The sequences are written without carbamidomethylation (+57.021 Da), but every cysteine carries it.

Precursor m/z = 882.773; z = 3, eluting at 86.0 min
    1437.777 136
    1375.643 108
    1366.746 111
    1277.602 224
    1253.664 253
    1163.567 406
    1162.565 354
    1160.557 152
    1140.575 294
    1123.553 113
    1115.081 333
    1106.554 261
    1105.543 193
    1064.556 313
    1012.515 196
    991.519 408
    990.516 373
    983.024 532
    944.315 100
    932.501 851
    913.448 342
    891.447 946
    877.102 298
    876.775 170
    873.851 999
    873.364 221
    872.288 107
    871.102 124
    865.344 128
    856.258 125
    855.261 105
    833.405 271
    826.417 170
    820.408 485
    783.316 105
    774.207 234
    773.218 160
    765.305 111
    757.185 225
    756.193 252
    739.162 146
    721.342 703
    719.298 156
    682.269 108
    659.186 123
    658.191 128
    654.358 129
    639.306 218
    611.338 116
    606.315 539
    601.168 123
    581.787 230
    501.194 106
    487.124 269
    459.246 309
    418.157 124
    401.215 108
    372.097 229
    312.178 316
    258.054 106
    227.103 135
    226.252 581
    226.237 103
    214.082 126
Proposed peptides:
* GSSGETYTPESIALIQVSGTGVHNNK [good, 90%]
Mods: none | Intensity explained: 30% | Backbone bonds with an ion: 11 of 25 | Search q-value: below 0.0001 | Neutral mass: 2645.297 Da
Fragment ions: 826.417 is y8, 913.448 is y9, 1012.515 is y10, 1140.575 is y11, 1253.664 is y12, 1366.746 is y13, 1437.777 is y14, 932.501 is y18²⁺, 983.024 is y19²⁺, 1064.556 is y20²⁺, 1115.081 is y21²⁺, 418.157 is b5, 682.269 is b7, 783.316 is b8, 1123.553 is y11-NH3, 214.082 is b3-H2O, 501.194 is b6-H2O, 765.305 is b8-H2O, 1375.643 is b14-H2O, 876.775 is parent-H2O³⁺, 877.102 is parent-NH3³⁺, 611.338 is int(PESIAL)

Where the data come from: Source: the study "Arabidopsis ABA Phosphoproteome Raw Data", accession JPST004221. Origin (species): Arabidopsis thaliana. Sample details: strain: Col-0; genotype: wild type; material: root; treatment: abscisic acid (ABA); dose: 50 µM; time: 0 min; extract: phosphopeptide enrichment (HAMMOC). Proteins were digested with trypsin. Instrument: Q Exactive, HCD.